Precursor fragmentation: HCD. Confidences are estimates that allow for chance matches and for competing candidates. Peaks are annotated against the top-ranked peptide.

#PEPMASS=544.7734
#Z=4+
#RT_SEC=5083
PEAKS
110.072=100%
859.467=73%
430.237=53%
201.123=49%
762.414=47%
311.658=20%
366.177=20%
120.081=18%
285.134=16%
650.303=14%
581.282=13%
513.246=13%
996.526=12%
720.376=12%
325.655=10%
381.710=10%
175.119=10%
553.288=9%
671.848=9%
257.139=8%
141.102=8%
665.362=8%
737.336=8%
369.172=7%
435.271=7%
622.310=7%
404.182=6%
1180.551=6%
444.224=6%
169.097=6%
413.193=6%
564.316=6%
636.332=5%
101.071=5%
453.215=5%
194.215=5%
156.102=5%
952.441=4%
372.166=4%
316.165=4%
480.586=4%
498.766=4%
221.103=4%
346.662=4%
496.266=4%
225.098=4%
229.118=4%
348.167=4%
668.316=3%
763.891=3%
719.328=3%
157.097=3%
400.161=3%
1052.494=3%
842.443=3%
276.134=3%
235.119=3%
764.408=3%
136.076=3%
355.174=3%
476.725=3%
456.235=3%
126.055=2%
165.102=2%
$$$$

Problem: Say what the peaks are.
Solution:
y1 175.119
y3 435.271
y4 564.316
y5 665.362
y6 762.414
y6 2+ 381.710
y7 859.467
y7 2+ 430.237
y8 996.526
y8 2+ 498.766
y10 2+ 636.332
y11 2+ 671.848
y12 2+ 720.376
y12 3+ 480.586
y13 2+ 763.891
b2 229.118
b3 366.177
b4 513.246
b5 650.303
b5 2+ 325.655
b6 737.336
b6 2+ 369.172
b8 2+ 453.215
b9 1052.494
b10 1180.551
y7-NH3 842.443
b3-H2O 348.167
b6-H2O 719.328
a2 201.123
a5 622.310
internal-PA-CO 141.102
internal-PA 169.097
internal-HS 225.098
internal-HP 235.119
internal-HF-CO 257.139
internal-FQ 276.134
internal-HF 285.134
internal-PAF 316.165
internal-FHS 372.166
internal-FQH 413.193
internal-PAFQ 444.224
internal-PAFQH 581.282
imm Q 101.071
imm H 110.072
imm F 120.081

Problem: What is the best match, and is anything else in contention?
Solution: DIHFHSPAFQHPPTEFIR, 0.99

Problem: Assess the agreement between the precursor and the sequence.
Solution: The m/z calculates to 544.7735, so the error is -0.2 ppm.

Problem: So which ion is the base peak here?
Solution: m/z 110.072 is identified as imm H, representing the immonium ion of histidine.